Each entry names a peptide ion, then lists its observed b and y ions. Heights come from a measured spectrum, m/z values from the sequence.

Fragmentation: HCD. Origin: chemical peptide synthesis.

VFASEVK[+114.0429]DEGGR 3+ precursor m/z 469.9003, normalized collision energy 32
175.119[0.050] y1
232.140[0.040] y2
247.144[0.350] b2
289.162[0.290] y3
318.181[0.050] b3
388.188[0.170] y6^2+
418.204[0.450] y4
437.723[0.240] y7^2+
502.244[0.030] y8^2+
533.231[1.000] y5
545.760[0.180] y9^2+
581.278[0.130] y10^2+
588.780[0.010] b10^2+
654.813[0.070] y11^2+
775.369[0.810] y6
874.438[0.400] y7
1003.480[0.170] y8
1090.512[0.210] y9
1161.549[0.030] y10

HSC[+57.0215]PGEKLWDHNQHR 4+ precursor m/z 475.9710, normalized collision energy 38
175.119[0.920] y1
193.068[0.020] b3^2+
225.098[0.620] b2
241.594[0.040] b4^2+
266.118[0.050] b7^3+
270.105[0.110] b5^2+
277.643[0.060] y4^2+
312.178[0.360] y2
346.173[0.520] y5^2+
385.129[0.810] b3
403.686[0.170] y6^2+
404.182[0.060] b10^3+
440.236[0.430] y3
455.216[0.070] b8^2+
496.726[0.250] y7^2+
506.252[0.050] y12^3+
539.203[0.250] b5
553.268[0.290] y8^2+
554.279[1.000] y4
605.769[0.070] b10^2+
617.315[0.110] y9^2+
668.246[0.240] b6
674.299[0.130] b11^2+
681.837[0.030] y10^2+
691.338[0.600] y5
710.347[0.130] y11^2+
758.874[0.110] y12^2+
796.341[0.080] b7
806.365[0.410] y6
909.425[0.030] b8
992.445[0.280] y7
1105.529[0.110] y8

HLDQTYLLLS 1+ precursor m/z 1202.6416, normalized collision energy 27
251.150[0.110] b2
366.177[0.060] b3
494.236[0.080] b4
595.283[0.170] b5
758.347[0.380] b6
871.431[0.700] b7
984.515[1.000] b8
1097.599[0.810] b9

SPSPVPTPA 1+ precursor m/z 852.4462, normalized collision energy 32
185.092[0.640] b2
272.124[0.440] b3
369.177[0.430] b4
484.277[0.150] y5
581.329[1.000] y6
668.361[0.350] y7
765.414[0.100] y8

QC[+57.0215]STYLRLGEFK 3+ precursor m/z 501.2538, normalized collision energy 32
147.113[0.320] y1
289.096[0.050] b2
294.181[0.590] y2
375.219[0.100] y6^2+
431.761[0.210] y7^2+
480.245[0.060] y4
513.293[0.450] y8^2+
563.816[0.390] y9^2+
593.329[0.080] y5
607.332[1.000] y10^2+
678.324[0.140] b11^2+
687.348[0.110] y11^2+
749.430[0.070] y6
862.515[0.100] y7
1025.578[0.100] y8
1126.625[0.020] y9

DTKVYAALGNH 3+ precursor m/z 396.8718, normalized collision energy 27
156.077[1.000] y1
217.082[0.040] b2
220.616[0.190] y4^2+
256.135[0.040] y5^2+
270.120[0.140] y2
327.141[1.000] y3
339.676[0.040] b6^2+
345.177[0.070] b3
375.195[0.020] b7^2+
440.225[0.770] y4
444.245[0.220] b4
486.767[0.040] y9^2+
511.262[0.410] y5
537.291[0.010] y10^2+
582.299[0.080] y6
607.309[0.240] b5
678.346[0.360] b6
745.363[0.020] y7
749.383[0.190] b7
844.431[0.010] y8

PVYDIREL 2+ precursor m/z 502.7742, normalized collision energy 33
132.102[0.020] y1
197.128[0.270] b2
360.192[0.010] b3
417.246[0.090] y3
475.219[0.040] b4
530.330[0.920] y4
645.357[0.200] y5
808.420[1.000] y6
907.488[0.430] y7

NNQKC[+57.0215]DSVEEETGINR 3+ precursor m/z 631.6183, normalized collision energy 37
175.119[0.350] y1
289.162[0.260] y2
402.246[0.170] y3
459.267[0.680] y4
485.247[0.120] b4
560.315[1.000] y5
689.358[0.650] y6
818.400[0.650] y7
847.336[0.080] b7
947.443[0.780] y8
1046.511[0.060] y9
1133.543[0.090] y10